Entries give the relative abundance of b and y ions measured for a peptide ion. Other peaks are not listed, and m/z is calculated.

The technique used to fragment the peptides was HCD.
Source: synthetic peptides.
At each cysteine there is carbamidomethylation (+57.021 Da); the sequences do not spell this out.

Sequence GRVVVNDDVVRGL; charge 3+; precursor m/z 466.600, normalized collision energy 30
132.102; 13% (y1)
189.123; 2% (y2)
214.130; 1% (b2)
222.650; 2% (y4²⁺)
256.171; 3% (b5²⁺)
272.184; 3% (y5²⁺)
313.198; 7% (b3)
345.224; 19% (y3)
370.706; 3% (b7²⁺)
412.267; 44% (b4)
428.220; 2% (b8²⁺)
444.293; 100% (y4)
511.335; 38% (b5)
543.361; 43% (y5)
605.339; 2% (b11²⁺)
625.378; 15% (b6)
658.388; 24% (y6)
740.405; 9% (b7)
773.415; 16% (y7)
855.432; 34% (b8)
887.458; 4% (y8)
954.500; 2% (b9)

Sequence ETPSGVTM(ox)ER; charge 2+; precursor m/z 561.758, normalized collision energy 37
175.119; 12% (y1)
231.098; 9% (b2)
304.162; 5% (y2)
446.713; 52% (y8²⁺)
451.197; 6% (y3)
497.237; 2% (y9²⁺)
552.245; 44% (y4)
651.313; 10% (y5)
708.334; 58% (y6)
795.367; 100% (y7)
892.419; 30% (y8)

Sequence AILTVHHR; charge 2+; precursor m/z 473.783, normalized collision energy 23
175.119; 10% (y1)
185.128; 36% (b2)
274.656; 1% (y4²⁺)
298.213; 12% (b3)
312.178; 15% (y2)
325.180; 17% (y5²⁺)
381.722; 100% (y6²⁺)
399.260; 8% (b4)
438.264; 9% (y7²⁺)
449.237; 28% (y3)
498.329; 2% (b5)
548.305; 18% (y4)
635.388; 8% (b6)
649.353; 39% (y5)
762.437; 57% (y6)
772.446; 8% (b7)